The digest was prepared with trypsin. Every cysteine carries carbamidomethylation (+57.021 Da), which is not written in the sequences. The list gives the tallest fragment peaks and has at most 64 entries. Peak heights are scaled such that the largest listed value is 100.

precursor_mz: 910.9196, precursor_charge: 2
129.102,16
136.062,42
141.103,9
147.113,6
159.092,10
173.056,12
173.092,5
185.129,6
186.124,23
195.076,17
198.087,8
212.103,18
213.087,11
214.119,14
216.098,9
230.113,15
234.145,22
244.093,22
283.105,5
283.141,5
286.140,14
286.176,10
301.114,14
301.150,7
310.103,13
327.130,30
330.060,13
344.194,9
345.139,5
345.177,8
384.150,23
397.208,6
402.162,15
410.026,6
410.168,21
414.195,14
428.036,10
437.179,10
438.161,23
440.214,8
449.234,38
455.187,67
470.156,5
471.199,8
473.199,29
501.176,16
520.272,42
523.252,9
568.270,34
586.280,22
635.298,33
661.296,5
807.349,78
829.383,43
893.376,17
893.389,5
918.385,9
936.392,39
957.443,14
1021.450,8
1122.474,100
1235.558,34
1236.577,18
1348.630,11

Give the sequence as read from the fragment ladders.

Precursor m/z 910.9196 at 2+ works out to 1819.825 Da neutral mass.

y fragments, read from the C-terminus, starting with one water and one proton (19.018):
y1 147.113: +128.095 = K
y2 234.145: +87.032 = S
y4 449.234: +215.089 = tentatively N + T, or Q + S, order unknown
y5 520.272: +71.038 = A
y6 635.298: +115.026 = D
y8 807.349: +172.051 = tentatively D + G, order unknown
y9 936.392: +129.043 = E
y10 1122.474: +186.082 = W
y11 1235.558: +113.084 = L/I
y12 1348.630: +113.072 = L/I
MH+ - last y ion: 472.20 = a gap, not read here

b series from the N-terminal end, starting value H+ (1.007):
b2 173.056: +172.049 = tentatively D + G, order unknown
b3 301.114: +128.058 = Q
b4 402.162: +101.048 = T
b5 473.199: +71.037 = A
b6 586.280: +113.081 = L/I

What the steps support is [gap 172.049]QTALLWE[gap 172.051]DA[gap 215.089]SK; they leave the rest open. I and L are not distinguished.

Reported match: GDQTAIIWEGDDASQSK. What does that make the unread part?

- GD: calculated 172.048, observed 172.049
- GD: calculated 172.048, observed 172.051
- SQ: calculated 215.091, observed 215.089
Peptide mass: 1819.822 Da (calculated).

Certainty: high, 99%
Interpreted peaks:
129.102  y1-H2O
147.113  y1
159.092  W immonium
173.056  b2
173.092  int TA
185.129  int AI
198.087  int SQ-H2O
212.103  int QT-H2O
216.098  int SQ
230.113  int QT
234.145  y2
244.093  int DQ
283.105  b3-H2O
283.141  int QTA-H2O
286.176  int TAI
301.114  b3
301.150  int QTA
327.130  int DQT-H2O
344.194  y3-H2O
345.139  int DQT
345.177  y3-NH3
384.150  b4-H2O
402.162  b4
449.234  y4
455.187  b5-H2O
473.199  b5
520.272  y5
568.270  b6-H2O
586.280  b6
635.298  y6
807.349  y8
918.385  y9-H2O
936.392  y9
1122.474  y10
1235.558  y11
1348.630  y12